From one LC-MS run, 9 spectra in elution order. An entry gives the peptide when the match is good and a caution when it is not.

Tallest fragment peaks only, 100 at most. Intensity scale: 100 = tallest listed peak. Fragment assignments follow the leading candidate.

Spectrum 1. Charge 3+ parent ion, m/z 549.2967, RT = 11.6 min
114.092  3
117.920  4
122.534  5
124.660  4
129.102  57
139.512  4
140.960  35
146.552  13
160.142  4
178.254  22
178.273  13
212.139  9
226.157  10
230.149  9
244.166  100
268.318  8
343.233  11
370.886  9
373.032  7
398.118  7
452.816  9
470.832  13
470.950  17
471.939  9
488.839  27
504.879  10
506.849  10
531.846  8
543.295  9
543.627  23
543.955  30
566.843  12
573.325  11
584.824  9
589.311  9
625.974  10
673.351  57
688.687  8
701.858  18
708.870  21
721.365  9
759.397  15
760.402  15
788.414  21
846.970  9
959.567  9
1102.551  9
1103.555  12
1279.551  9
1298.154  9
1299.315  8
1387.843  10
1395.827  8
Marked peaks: no assignments
Peptide matches: unknown

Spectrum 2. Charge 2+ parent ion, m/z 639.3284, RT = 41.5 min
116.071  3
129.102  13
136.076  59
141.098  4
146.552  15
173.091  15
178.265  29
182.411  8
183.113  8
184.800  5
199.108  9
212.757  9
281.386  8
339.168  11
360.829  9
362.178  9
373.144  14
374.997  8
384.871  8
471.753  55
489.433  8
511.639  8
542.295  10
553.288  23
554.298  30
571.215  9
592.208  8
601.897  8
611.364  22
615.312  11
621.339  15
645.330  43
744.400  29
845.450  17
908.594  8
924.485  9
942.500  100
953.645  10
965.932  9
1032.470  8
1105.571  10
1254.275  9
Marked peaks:
m/z 645.330: y6
m/z 744.400: y7 +V
m/z 845.450: y8 +T
m/z 942.500: y9 +P
m/z 471.753: y9++
m/z 1105.571: y10 +Y
m/z 553.288: y10++
m/z 173.091: b2 +AT
m/z 924.485: y9-H2O
m/z 615.312: b6-H2O
m/z 199.108: int. PT
m/z 136.076: imm(Y)
Peptide matches:
- ATYPTVGQTSPR | probable
Mods: none
From protein: Neurofibromin (NF1, P21359)
Protein positions: 2506-2517

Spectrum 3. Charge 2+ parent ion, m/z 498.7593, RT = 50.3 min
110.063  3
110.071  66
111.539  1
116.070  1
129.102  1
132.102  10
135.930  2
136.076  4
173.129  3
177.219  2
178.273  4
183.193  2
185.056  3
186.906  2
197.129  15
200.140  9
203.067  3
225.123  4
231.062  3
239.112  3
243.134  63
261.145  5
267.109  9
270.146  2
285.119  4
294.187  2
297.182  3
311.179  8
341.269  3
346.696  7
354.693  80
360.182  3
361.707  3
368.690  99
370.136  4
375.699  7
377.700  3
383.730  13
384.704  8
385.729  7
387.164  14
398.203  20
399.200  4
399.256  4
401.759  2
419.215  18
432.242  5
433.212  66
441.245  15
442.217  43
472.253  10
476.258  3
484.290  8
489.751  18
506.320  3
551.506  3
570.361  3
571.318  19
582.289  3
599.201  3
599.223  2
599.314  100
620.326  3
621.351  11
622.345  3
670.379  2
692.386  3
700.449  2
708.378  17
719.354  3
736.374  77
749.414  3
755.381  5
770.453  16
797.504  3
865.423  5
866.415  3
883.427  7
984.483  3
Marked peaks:
m/z 132.102: y1 +L
m/z 261.145: y2 +E
m/z 398.203: y3 +H
m/z 383.730: y6++ +RIV
m/z 441.245: y7++ +D
m/z 231.062: b2 +DD
m/z 387.164: b3 +R
m/z 599.314: b5 +IV
m/z 736.374: b6 +H
m/z 368.690: b6++
m/z 865.423: b7 +E
m/z 433.212: b7++
m/z 243.134: y2-H2O
m/z 432.242: y7-H2O++
m/z 370.136: b3-NH3
m/z 582.289: b5-NH3
m/z 719.354: b6-NH3
m/z 203.067: a2
m/z 571.318: a5
m/z 708.378: a6
m/z 489.751: precursor-H2O++
m/z 239.112: int. HE-CO
m/z 267.109: int. HE
m/z 484.290: int. DRIV
m/z 506.320: int. RIVH
m/z 110.071: imm(H)
Peptide matches:
- DDRIVHEL | probable
Mods: none
From protein: Protein MIX23 (MIX23, Q4VC31)
Protein positions: 27-34

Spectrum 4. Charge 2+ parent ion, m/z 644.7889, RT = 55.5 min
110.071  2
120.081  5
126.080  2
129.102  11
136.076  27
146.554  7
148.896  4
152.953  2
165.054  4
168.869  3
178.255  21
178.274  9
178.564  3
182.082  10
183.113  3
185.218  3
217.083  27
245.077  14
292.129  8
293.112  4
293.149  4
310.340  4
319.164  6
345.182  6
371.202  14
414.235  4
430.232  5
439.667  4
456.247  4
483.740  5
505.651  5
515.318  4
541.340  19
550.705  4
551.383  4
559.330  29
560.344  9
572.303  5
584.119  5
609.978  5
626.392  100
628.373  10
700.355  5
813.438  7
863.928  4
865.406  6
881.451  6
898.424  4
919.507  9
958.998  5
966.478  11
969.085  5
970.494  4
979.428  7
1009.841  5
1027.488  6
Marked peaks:
m/z 182.082: y1 +Y
m/z 881.451: y7
m/z 245.077: b2 +DE
m/z 865.406: b7
m/z 979.428: b8 +N
m/z 292.129: y2-H2O
m/z 293.112: y2-NH3
m/z 1027.488: y8-NH3
m/z 217.083: a2
m/z 136.076: imm(Y)
Peptide matches:
- DEYSKELNQY | probable
Mods: none
From protein: Zinc finger CCCH domain-containing protein 4 (ZC3H4, Q9UPT8)
Protein positions: 304-313

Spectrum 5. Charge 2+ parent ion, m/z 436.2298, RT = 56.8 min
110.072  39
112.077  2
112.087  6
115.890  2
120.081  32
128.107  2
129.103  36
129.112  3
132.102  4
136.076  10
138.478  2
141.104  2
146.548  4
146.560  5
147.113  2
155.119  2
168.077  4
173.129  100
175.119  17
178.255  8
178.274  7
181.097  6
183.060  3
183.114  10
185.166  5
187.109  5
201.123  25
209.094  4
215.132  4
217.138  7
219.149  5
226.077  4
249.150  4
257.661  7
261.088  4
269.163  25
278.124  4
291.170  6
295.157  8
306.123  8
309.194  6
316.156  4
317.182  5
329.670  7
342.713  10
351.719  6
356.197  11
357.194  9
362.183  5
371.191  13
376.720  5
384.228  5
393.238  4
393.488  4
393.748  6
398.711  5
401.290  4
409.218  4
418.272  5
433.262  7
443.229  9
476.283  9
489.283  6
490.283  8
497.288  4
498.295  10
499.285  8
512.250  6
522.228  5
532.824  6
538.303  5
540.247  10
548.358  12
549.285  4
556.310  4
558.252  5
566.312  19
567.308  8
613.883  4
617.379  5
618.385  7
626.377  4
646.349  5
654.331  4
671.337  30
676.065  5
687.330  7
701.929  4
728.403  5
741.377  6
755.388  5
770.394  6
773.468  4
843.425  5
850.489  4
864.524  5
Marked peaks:
m/z 132.102: y1 +L
m/z 269.163: y2 +H
m/z 356.197: y3 +S
m/z 443.229: y4 +S
m/z 556.310: y5 +L
m/z 671.337: y6 +D
m/z 770.394: y7 +V
m/z 201.123: b2 +TV
m/z 316.156: b3 +D
m/z 538.303: y5-H2O
m/z 183.114: b2-H2O
m/z 173.129: a2
m/z 110.072: imm(H)
Peptide matches:
- TVDLSSHL | secure
Mods: none
From protein: Dolichyl-diphosphooligosaccharide--protein glycosyltransferase subunit 1 (RPN1, P04843)
Protein positions: 39-46

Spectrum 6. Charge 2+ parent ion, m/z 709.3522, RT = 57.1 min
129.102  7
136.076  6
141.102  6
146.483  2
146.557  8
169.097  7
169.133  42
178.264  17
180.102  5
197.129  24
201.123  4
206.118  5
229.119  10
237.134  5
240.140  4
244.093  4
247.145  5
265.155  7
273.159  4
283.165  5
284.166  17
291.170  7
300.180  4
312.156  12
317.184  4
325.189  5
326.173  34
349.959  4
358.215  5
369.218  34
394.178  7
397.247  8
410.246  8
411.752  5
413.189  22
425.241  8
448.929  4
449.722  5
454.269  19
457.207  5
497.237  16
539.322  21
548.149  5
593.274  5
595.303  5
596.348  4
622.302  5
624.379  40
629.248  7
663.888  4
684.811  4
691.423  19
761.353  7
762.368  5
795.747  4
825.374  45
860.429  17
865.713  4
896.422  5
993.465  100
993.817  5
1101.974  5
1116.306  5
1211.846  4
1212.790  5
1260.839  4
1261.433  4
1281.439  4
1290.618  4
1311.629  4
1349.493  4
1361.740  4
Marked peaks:
m/z 457.207: y4
m/z 629.248: y6 +GD
m/z 825.374: y8 +PV
m/z 413.189: y8++
m/z 896.422: y9 +A
m/z 993.465: y10 +P
m/z 497.237: y10++
m/z 595.303: y12++ +PV
m/z 229.119: b2 +ID
m/z 326.173: b3 +P
m/z 425.241: b4 +V
m/z 201.123: a2
m/z 397.247: a4
m/z 312.156: int. DPV
m/z 325.189: int. APVG
m/z 593.274: int. PVGDSH
Peptide matches:
- IDPVPAPVGDSHVD | secure
Mods: none
From protein: Serine/threonine-protein kinase PAK 2 (PAK2, Q13177)
Protein positions: 199-212

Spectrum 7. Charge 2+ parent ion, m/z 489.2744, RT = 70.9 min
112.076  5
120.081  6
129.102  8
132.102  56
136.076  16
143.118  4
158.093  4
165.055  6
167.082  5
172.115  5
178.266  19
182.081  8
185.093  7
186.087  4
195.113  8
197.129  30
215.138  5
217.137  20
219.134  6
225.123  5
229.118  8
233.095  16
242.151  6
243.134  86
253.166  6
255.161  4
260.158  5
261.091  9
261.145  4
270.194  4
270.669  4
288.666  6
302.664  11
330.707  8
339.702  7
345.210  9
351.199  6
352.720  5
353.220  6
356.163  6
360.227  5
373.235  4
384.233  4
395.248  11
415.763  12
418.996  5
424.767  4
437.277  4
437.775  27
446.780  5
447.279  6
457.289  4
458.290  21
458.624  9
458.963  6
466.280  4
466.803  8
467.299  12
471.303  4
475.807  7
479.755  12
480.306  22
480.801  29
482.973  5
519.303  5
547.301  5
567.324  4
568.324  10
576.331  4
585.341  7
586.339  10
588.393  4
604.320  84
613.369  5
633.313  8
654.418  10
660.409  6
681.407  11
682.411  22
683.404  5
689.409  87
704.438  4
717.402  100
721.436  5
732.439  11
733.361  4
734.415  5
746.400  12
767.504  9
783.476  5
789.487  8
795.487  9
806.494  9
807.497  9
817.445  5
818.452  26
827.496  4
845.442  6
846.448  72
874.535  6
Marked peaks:
m/z 132.102: y1 +L
m/z 261.145: y2 +E
m/z 270.194: b2 +IR
m/z 384.233: b3 +N
m/z 547.301: b4 +Y
m/z 604.320: b5 +G
m/z 302.664: b5++
m/z 717.402: b6 +I
m/z 846.448: b7 +E
m/z 243.134: y2-H2O
m/z 253.166: b2-NH3
m/z 519.303: a4
m/z 689.409: a6
m/z 818.452: a7
m/z 136.076: imm(Y)
Peptide matches:
- IRNYGIEL | probable
Mods: none
From protein: Methylenetetrahydrofolate reductase (NADPH) (MTHFR, P42898)
Protein positions: 294-301

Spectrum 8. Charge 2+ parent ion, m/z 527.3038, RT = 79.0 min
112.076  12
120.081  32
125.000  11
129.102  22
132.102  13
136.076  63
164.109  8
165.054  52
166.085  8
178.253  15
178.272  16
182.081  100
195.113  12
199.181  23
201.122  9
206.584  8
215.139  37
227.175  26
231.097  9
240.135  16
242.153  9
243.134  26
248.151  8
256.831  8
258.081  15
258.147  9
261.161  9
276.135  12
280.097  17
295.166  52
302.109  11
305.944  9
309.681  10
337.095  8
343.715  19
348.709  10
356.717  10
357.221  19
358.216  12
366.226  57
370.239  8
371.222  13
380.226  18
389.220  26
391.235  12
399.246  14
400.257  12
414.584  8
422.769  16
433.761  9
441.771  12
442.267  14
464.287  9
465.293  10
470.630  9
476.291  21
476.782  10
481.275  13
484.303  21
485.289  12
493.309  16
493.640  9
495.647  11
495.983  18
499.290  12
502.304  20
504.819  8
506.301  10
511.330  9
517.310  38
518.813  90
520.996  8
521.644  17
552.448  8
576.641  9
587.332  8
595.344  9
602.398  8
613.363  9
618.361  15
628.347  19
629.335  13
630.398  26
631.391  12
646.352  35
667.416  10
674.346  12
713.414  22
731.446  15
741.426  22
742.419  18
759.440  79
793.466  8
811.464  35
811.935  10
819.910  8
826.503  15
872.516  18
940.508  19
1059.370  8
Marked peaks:
m/z 182.081: y1 +Y
m/z 295.166: y2 +L
m/z 811.464: y6
m/z 940.508: y7 +E
m/z 243.134: b2 +IE
m/z 371.222: b3 +K
m/z 499.290: b4 +Q
m/z 646.352: b5 +F
m/z 759.440: b6 +L
m/z 380.226: b6++
m/z 872.516: b7 +L
m/z 481.275: b4-H2O
m/z 628.347: b5-H2O
m/z 629.335: b5-NH3
m/z 741.426: b6-H2O
m/z 742.419: b6-NH3
m/z 215.139: a2
m/z 618.361: a5
m/z 731.446: a6
m/z 389.220: int. QFL
m/z 502.304: int. QFLL
m/z 517.310: int. KQFL
m/z 120.081: imm(F)
m/z 136.076: imm(Y)
Peptide matches:
- IEKQFLLY | secure
Mods: none
From protein: Vacuole membrane protein 1 (VMP1, Q96GC9)
Protein positions: 106-113

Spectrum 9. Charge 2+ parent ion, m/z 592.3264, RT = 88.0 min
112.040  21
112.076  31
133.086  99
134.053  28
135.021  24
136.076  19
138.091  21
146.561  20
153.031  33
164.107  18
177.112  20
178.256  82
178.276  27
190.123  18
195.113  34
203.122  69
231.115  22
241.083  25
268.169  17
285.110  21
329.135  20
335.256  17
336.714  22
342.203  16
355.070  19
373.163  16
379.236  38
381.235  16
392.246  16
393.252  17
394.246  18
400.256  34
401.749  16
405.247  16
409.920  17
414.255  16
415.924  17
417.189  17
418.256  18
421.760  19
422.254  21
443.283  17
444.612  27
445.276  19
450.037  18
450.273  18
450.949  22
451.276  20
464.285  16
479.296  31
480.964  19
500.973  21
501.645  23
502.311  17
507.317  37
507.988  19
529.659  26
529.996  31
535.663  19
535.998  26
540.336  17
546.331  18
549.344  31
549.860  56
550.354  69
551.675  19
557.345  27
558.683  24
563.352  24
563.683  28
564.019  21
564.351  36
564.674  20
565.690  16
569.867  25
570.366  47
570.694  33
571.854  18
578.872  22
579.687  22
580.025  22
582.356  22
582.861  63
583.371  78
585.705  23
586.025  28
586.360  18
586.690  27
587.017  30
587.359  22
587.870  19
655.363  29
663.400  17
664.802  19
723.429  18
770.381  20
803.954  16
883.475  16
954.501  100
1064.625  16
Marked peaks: no assignments
Peptide matches: no peptide assigned

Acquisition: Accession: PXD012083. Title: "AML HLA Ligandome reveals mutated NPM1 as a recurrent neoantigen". Sample organism: Homo sapiens. The study profiles HLA class I and class II (HLA-DR) ligandomes of primary acute myeloid leukemia tumor samples and two AML cell lines to look for endogenous neoantigens from recurrent shared mutations such as NPM1. Thirteen patient PBMC samples were each measured three times with complementary acquisition methods on an Orbitrap Elite, and the cell lines were measured on a Fusion Lumos. Sample details: clinical group: acute myeloid leukemia; extract: HLA-bound peptides (immunoprecipitation). Digestion protocol: none (no protease). Note that fragmentation was by HCD.